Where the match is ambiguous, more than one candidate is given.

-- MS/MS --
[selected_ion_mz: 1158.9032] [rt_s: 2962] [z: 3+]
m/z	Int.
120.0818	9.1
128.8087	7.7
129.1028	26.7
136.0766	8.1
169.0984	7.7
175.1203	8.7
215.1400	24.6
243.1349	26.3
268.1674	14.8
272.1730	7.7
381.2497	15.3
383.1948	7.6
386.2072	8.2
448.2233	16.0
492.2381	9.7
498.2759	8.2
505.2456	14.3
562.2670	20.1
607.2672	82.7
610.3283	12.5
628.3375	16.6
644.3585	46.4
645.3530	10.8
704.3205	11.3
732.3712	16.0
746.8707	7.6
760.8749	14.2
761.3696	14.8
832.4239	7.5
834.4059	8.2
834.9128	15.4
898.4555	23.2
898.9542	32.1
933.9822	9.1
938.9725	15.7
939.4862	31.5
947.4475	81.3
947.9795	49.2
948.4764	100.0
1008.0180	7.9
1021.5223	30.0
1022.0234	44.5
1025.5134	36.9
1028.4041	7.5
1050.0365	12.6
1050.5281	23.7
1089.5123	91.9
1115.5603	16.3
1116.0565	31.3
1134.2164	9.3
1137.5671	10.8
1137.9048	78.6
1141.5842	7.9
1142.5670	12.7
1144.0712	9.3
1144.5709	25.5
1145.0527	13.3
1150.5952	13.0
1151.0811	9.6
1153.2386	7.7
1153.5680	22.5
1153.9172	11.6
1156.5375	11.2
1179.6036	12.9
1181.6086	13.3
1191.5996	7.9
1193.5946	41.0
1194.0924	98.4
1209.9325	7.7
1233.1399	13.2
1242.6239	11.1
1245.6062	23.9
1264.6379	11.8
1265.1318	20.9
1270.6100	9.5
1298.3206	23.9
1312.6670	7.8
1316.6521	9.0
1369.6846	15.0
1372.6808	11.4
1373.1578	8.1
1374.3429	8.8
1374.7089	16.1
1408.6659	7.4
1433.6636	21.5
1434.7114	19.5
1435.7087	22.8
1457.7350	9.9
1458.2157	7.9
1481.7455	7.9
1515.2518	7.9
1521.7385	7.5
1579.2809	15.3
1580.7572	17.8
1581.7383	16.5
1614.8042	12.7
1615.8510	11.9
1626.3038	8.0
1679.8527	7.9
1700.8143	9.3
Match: MFGRDPKDPFSEIFKVFGMGVPMEGLGGPM(+15.99)GK
Confidence: very high, 99%
Modified residues: oxidation on M30
Elemental formula: C157H240N38O43S4
Calculated mass: 3473.6644 Da
Mass error: +6.7 ppm
Bond coverage: 19 of 31
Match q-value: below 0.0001
Source protein: Heat shock protein Hsp20 (hsp20, Q6LZE5)
Residues: 1-32
Taxon: Methanococcus maripaludis
Precursor neutral mass: 3473.688 Da
Ions assigned:
- 448.2233: y4
- 505.2456: y5
- 562.2670: y6
- 732.3712: y8
- 1089.5123: y11
- 1245.6062: y13
- 1433.6636: y15
- 1580.7572: y16
- 1142.5670: y22²⁺
- 1264.6379: y24²⁺
- 1434.7114: y27²⁺
- 492.2381: b4
- 607.2672: b5
- 704.3205: b6
- 832.4239: b7
- 947.4475: b8
- 760.8749: b13²⁺
- 834.4059: b14²⁺
- 898.4555: b15²⁺
- 947.9795: b16²⁺
- 1021.5223: b17²⁺
- 1050.0365: b18²⁺
- 1115.5603: b19²⁺
- 1144.0712: b20²⁺
- 1193.5946: b21²⁺
- 129.1028: y1-H2O
- 1181.6086: y13-CH4SO
- 1025.5134: y20-H2O²⁺
- 938.9725: b16-H2O²⁺
- 939.4862: b16-NH3²⁺
- 1233.1399: b22-H2O²⁺
- 1137.5671: precursor-CH4SO³⁺
- 1153.2386: precursor-NH3³⁺
- 120.0818: imm F
- 761.3696: b13²⁺ iso1
- 834.9128: b14²⁺ iso1
- 898.9542: b15²⁺ iso1
- 948.4764: b16²⁺ iso1
- 1022.0234: b17²⁺ iso1
- 1116.0565: b19²⁺ iso1
- 1153.5680: precursor-NH3³⁺ iso1
- 1194.0924: b21²⁺ iso1
- 1265.1318: y24²⁺ iso1

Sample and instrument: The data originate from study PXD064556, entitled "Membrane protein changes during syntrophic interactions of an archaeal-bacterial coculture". The study's record names Nitratidesulfovibrio vulgaris str. Hildenborough and Methanococcus maripaludis S2. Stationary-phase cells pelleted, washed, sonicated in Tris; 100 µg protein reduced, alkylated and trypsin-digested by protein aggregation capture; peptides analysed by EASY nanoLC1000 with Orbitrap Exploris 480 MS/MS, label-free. Enzyme used for proteolysis: trypsin. Setup: Orbitrap Exploris 480, HCD.